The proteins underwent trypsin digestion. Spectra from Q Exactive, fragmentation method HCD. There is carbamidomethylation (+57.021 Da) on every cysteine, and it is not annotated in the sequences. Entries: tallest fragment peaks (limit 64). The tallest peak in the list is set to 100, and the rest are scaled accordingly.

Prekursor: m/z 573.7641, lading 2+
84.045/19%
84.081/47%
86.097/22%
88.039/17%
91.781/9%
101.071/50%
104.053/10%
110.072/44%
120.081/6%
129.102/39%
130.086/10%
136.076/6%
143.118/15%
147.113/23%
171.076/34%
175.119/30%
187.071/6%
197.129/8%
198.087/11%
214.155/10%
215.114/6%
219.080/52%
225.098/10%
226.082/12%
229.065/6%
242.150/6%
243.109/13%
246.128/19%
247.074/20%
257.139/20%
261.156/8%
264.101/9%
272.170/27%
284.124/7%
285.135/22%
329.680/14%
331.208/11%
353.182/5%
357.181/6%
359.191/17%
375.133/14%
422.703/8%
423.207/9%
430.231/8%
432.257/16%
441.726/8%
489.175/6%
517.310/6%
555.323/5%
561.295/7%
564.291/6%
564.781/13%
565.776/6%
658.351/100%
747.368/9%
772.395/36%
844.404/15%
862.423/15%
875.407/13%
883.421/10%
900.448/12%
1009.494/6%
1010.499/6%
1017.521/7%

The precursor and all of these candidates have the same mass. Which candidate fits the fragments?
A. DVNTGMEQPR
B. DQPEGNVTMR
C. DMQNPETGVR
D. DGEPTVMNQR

Final answer: C, DMQNPETGVR. Count of matched b and y ions: 2 for A, 1 for B, 11 for C and 1 for D.

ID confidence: very high, 99%
Fragment ions: y1 = 175.119; y3 = 331.208; y4 = 432.257; y5 = 561.295; y6 = 658.351; y6 2+ = 329.680; y7 = 772.395; y8 = 900.448; b2 = 247.074; b3 = 375.133; b4 = 489.175; y8-NH3 = 883.421; y8-H2O 2+ = 441.726; b2-H2O = 229.065; a1 = 88.039; a2 = 219.080; immonium E-H2O = 84.045; immonium Q = 101.071; immonium M = 104.053